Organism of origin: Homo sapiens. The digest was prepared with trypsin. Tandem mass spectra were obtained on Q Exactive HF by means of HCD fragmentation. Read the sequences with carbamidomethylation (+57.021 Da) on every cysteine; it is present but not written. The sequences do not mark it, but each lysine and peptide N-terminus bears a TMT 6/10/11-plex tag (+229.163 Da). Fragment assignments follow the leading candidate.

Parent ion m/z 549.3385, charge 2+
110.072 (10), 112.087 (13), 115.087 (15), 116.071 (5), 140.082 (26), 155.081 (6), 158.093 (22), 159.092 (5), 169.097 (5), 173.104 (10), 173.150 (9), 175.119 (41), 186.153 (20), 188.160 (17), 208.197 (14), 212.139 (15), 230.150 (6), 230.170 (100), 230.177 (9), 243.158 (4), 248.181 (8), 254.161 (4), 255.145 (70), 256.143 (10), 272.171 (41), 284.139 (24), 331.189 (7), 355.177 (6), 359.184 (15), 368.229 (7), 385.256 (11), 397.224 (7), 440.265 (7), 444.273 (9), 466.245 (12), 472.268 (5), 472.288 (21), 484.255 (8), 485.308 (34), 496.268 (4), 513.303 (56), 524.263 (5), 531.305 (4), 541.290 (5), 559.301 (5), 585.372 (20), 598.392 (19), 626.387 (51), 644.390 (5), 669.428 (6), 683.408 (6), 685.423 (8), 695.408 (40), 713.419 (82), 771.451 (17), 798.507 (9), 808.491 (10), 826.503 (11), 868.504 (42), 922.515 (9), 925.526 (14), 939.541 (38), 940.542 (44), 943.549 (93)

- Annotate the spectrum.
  {"175.119": "y1", "272.171": "y2", "385.256": "y3", "472.288": "y4", "585.372": "y5", "771.451": "y6", "513.303": "b2", "626.387": "b3", "713.419": "b4", "826.503": "b5", "158.093": "y1-NH3", "254.161": "y2-H2O", "255.145": "y2-NH3", "368.229": "y3-NH3", "695.408": "b4-H2O", "808.491": "b5-H2O", "485.308": "a2", "598.392": "a3", "685.423": "a4", "798.507": "a5", "112.087": "immonium R-NH3", "159.092": "immonium W", "230.170": "tag ion"}

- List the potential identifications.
  - PWISLPR 99%

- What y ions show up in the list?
  y1, y2, y3, y4, y5 and y6.

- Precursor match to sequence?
  Taking 549.3371 as the calculated m/z, the error equals +2.6 ppm.

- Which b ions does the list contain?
  b2, b3, b4 and b5.